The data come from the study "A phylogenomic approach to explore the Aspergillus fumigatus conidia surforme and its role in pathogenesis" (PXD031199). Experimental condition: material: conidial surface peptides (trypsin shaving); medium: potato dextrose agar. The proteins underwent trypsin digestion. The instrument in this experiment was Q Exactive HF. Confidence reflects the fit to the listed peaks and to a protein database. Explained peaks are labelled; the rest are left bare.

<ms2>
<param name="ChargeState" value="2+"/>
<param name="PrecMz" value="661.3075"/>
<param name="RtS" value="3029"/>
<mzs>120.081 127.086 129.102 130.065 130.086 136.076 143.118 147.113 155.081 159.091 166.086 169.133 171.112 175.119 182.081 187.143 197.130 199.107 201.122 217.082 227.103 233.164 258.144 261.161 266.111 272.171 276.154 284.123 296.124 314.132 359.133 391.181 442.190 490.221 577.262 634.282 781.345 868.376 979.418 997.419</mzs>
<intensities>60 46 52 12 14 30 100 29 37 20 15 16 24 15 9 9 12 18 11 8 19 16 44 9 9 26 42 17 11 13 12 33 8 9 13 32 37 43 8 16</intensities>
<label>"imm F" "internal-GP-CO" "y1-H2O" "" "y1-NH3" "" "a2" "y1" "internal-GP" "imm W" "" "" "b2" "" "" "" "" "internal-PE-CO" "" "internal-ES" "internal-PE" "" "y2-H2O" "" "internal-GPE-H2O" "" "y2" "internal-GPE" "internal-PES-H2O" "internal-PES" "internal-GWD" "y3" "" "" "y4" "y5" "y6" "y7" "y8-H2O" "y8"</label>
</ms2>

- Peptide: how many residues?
  12 amino acid residues.

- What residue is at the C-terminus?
  Lysine, K.

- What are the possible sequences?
  GIGPESFGWDEK
How sure: 0.99
Runners-up: n/a

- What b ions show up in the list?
  b2.